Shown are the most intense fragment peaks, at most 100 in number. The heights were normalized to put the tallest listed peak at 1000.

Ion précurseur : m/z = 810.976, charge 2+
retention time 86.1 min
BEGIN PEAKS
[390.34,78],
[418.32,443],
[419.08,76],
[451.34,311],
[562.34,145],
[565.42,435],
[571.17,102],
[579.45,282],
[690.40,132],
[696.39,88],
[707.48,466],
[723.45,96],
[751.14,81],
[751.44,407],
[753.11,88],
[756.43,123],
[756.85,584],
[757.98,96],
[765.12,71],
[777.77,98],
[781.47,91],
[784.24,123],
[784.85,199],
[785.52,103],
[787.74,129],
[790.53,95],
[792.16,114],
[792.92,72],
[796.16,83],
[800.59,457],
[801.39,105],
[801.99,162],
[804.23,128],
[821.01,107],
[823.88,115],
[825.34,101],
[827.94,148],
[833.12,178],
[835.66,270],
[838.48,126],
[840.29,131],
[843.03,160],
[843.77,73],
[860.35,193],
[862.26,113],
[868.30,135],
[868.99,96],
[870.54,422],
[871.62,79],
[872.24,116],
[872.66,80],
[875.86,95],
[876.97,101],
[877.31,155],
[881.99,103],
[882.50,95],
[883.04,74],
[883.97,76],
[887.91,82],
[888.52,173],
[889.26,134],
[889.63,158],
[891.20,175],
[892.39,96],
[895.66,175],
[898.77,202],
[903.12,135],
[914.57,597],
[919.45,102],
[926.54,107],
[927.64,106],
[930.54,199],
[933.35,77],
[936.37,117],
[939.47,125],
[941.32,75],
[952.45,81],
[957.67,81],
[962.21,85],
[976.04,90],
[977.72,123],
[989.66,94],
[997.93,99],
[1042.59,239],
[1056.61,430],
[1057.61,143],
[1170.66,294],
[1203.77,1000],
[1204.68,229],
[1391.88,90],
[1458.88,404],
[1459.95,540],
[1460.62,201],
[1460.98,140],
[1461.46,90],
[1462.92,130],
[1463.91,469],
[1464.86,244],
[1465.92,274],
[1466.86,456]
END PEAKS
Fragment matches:
451.34,y1
579.45,y2
707.48,y3
870.54,y4
1056.61,y5
1203.77,y6
418.32,b1
565.42,b2
751.44,b3
914.57,b4
1042.59,b5
1170.66,b6
390.34,a1
723.45,a3
801.99,parent-18^2
871.62,y4 iso1
1057.61,y5 iso1
1204.68,y6 iso1
Rank 1: (tmtpro)-IFWYQQK(tmtpro)
Reliability: 50%
Alternatives: (tmtpro)-LFWYQQK(tmtpro), 50%

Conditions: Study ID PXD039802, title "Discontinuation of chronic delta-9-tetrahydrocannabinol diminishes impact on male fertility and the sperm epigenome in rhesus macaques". The biological material was derived from Macaca mulatta. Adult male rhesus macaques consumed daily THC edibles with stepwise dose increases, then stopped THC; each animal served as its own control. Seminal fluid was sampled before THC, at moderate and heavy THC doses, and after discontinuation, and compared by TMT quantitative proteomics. The sample: run type: fraction series; material: seminal fluid; mixed conditions: pre-THC, moderate THC, heavy THC and post-discontinuation samples plus pooled reference. Cleaved with trypsin. Analysis was carried out on Orbitrap Fusion. Expect fragment mass errors of up to 0.5 m/z.